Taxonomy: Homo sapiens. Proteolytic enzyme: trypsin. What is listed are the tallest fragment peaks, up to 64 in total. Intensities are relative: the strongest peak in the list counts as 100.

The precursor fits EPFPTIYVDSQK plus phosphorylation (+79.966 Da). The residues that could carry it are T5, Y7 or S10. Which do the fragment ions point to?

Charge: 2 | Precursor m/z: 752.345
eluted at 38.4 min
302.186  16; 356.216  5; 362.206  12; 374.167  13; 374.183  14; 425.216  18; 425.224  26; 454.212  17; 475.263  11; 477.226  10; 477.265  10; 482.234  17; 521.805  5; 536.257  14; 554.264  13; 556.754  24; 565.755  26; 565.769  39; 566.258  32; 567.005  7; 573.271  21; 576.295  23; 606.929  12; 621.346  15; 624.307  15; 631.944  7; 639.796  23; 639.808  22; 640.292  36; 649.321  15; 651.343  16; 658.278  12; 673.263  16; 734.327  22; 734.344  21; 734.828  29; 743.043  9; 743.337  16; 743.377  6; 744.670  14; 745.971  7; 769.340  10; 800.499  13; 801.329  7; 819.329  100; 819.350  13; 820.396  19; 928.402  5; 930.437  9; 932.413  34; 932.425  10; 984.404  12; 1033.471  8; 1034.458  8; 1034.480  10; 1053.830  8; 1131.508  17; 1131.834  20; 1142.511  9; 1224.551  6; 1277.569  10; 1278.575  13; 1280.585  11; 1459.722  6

The ion evidence from y6 at 819.329 and y7 at 932.413 matches a modified Y7 and not a modification on T5. Judged by y3 at 362.206, y4 at 477.226 and y5 at 576.295, the fit is to Y7 and not to S10. Assigned site Y7: EPFPTIY(+79.97)VDSQK.

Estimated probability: 0.99
Fragment annotation: 362.206: y3 | 374.167: b3 | 477.226: y4 | 554.264: b5-H2O | 556.754: y9-H2O++ | 565.755: y9++ | 566.258: y9++ isotope | 576.295: y5 | 743.337: prec-H2O++ | 801.329: y6-H2O | 819.329: y6 | 928.402: b7 | 932.413: y7 | 1033.471: y8 | 1277.569: y10 | 1278.575: y10 isotope